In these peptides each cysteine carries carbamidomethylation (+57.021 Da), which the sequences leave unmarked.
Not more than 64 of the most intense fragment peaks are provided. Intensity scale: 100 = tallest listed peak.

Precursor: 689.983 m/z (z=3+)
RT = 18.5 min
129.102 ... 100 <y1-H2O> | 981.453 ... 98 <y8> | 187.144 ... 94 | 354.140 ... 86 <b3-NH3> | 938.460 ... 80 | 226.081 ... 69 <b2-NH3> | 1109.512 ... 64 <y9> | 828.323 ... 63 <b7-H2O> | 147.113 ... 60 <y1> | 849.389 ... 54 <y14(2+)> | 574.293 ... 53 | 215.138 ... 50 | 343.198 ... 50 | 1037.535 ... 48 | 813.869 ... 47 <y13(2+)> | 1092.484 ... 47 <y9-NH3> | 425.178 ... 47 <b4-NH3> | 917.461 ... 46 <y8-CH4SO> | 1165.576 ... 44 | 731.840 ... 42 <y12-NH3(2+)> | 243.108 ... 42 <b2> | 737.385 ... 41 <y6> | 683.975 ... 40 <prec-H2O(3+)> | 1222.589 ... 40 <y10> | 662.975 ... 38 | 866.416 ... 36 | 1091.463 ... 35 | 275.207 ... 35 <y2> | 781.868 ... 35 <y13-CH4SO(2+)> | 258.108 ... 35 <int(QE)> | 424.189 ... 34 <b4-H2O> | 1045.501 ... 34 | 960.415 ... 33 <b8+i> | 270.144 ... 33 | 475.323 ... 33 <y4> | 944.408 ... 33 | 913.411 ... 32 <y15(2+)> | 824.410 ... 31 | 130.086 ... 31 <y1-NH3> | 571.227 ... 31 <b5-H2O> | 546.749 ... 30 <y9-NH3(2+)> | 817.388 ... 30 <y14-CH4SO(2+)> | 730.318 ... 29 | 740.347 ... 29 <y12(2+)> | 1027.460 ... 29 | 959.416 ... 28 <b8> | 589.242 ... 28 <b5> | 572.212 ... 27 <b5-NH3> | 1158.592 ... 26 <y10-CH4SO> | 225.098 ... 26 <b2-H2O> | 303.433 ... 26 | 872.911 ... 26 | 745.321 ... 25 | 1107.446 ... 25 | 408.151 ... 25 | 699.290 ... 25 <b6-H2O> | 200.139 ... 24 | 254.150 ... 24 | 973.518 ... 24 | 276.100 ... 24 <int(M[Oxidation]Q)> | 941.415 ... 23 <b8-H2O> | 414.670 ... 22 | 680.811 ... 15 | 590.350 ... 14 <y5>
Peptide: QNQAM[Oxidation]QELQDEM[Oxidation]DSLKK
Assignment confidence: 99%
Close rivals: -
PTMs: oxidation on M5 and oxidation on M12
Theoretical neutral mass: 2066.9249 Da
Share of listed intensity explained: 63%
Protein match: Myosin heavy chain, striated muscle (AWC38_SpisGene5058, A0A2B4SM05)
Species: Stylophora pistillata
Measured neutral mass: 2066.927 Da

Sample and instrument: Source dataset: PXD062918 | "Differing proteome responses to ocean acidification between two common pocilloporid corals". organism=Stylophora pistillata. The study asks how two pocilloporid corals, Stylophora pistillata and Pocillopora damicornis, adjust their proteomes to ocean acidification. Colonies were kept for about two months in seawater at control (~480 ppm), moderate (~940 ppm) or high (~2800 ppm) pCO2, and whole-body tissue was analysed by label-free quantitative proteomics with three or more replicates per species and treatment. The sample: material: whole body tissue; treatment: seawater pCO2 ~940 ppm; time: 62 days; medium: seawater at 28 C; method: Q Exactive HF, label-free. Digestion enzyme: trypsin. Precursor fragmentation: HCD.